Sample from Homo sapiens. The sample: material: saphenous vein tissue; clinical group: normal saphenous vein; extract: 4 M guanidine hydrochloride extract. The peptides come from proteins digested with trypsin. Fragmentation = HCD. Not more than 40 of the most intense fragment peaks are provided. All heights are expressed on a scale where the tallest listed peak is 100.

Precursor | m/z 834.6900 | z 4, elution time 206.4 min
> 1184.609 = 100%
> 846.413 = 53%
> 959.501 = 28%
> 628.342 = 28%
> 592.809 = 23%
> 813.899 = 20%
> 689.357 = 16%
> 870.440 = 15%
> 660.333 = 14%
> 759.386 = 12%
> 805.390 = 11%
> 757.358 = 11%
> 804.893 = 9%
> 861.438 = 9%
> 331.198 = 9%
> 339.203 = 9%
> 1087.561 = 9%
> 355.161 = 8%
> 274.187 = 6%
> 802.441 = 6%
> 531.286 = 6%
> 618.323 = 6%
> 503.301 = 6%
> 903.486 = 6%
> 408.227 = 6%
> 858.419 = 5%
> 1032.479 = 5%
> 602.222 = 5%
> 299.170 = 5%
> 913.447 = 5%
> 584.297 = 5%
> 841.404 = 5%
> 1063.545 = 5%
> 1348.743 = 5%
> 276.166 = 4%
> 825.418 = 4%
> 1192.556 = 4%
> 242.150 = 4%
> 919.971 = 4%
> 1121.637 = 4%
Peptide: C[+57.0215]TATNAAGTTQSHVLLLVQALPQISMPQEVR at M+1 - 90%
Mods: carbamidomethylation on C1
Monoisotopic mass: 3333.7173 Da
Matched intensity: 77%
Protein: Basement membrane-specific heparan sulfate proteoglycan core protein (HSPG2, P98160)
Position in protein: 3555-3585
Measured neutral mass: 3334.731 Da (M+1 peak)
Assigned peaks: 274.187 y2, 531.286 y4, 628.342 y5, 759.386 y6, 846.413 y7, 959.501 y8, 1087.561 y9, 1184.609 y10, 592.809 y10^2, 757.358 b15^2, 813.899 b16^2, 870.440 b17^2, 919.971 b18^2, 584.297 y10-NH3^2, 602.222 b6-NH3, 804.893 b16-H2O^2, 805.390 b16-NH3^2, 861.438 b17-H2O^2, 242.150 internal QI, 299.170 internal VQA, 339.203 internal LPQ, 355.161 internal PQE